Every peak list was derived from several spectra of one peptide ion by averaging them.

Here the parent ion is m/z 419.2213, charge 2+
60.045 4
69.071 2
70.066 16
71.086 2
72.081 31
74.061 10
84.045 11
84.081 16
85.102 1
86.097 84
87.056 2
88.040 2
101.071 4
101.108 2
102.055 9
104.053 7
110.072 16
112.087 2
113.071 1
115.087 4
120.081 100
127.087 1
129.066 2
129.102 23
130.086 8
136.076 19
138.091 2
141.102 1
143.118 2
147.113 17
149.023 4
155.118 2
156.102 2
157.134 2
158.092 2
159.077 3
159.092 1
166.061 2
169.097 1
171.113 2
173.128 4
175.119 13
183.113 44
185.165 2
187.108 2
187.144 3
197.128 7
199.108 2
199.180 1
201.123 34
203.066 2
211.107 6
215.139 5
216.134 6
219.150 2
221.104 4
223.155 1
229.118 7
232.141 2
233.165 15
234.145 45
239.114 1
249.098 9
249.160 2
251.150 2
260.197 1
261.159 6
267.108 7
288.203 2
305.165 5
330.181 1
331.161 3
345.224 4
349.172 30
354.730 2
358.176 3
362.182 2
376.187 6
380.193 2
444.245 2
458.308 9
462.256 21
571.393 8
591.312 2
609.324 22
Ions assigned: y1 +K (147.113); y2 +S (234.145); y3 +D (349.172); y4 +L (462.256); y5 +F (609.324); y5++ (305.165); b2 +EV (229.118); b3 +F (376.187); y1-H2O (129.102); y1-NH3 (130.086); y2-H2O (216.134); y3-H2O (331.161); y4-H2O (444.245); y5-H2O (591.312); b2-H2O (211.107); b3-H2O (358.176); a1 (102.055); a2 (201.123); int(DS) (203.066); int(FL-CO) (233.165); int(FL) (261.159); imm(S) (60.045); imm(V) (72.081); imm(E-H2O) (84.045); imm(K-NH3) (84.081); imm(L/I) (86.097); imm(D) (88.040); imm(K) (101.108); imm(F) (120.081)
ID: EVFLDSK, firm, 99%
Modified residues: none | Bond coverage: 5 of 6 | Protein's organism: Escherichia coli

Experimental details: The sample was prepared from Escherichia coli. MS2 fragmentation method: HCD.